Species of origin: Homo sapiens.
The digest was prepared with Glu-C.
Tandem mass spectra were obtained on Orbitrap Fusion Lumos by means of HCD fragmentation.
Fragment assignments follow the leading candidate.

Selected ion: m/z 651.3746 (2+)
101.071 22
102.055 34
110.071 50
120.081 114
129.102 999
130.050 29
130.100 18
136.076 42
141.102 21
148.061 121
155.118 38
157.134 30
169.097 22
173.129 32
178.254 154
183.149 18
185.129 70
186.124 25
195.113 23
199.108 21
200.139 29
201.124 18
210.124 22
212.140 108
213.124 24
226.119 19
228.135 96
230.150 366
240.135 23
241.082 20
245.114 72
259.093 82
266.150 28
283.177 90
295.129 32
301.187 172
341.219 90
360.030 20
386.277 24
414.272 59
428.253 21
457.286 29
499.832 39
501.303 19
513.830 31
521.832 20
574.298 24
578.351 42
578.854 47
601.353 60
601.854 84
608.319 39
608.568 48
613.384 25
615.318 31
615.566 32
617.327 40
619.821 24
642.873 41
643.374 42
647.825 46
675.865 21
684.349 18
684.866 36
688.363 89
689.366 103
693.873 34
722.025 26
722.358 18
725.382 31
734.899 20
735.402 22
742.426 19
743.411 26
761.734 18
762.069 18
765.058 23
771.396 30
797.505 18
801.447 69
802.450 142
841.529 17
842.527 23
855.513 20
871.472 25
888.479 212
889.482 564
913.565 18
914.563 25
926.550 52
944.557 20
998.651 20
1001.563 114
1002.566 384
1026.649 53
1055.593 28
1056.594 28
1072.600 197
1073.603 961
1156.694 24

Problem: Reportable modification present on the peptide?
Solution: No, there is none to report.

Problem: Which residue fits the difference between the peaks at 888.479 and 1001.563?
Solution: Measured gap 113.084 versus residue mass 113.084: a match to leucine or isoleucine (L/I).

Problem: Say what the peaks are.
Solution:
imm(E)	102.06
y(1)-H2O	130.05
y(1)	148.06
b(2)-H2O	212.14
b(2)-NH3	213.12
b(2)	230.15
y(2)-H2O	259.09
b(3)-H2O	283.18
b(3)	301.19
a(4)	386.28
b(4)	414.27
b(5)	501.30
y(5)	617.33
y(6)	688.36
y(7)	801.45
b(8)	841.53
y(8)	888.48
y(9)	1001.56
y(10)	1072.60

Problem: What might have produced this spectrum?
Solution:
#1 TKALSLARALEE (99%)

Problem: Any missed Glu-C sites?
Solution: 1, on the C-terminal side of E11.

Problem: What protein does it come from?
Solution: Myosin-10 (MYH10, P35580), residues 1483 to 1494; the same sequence is also encoded elsewhere (other genes: 2).

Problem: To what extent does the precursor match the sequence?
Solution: Compared with the calculated m/z (651.3748), the error amounts to -0.3 ppm.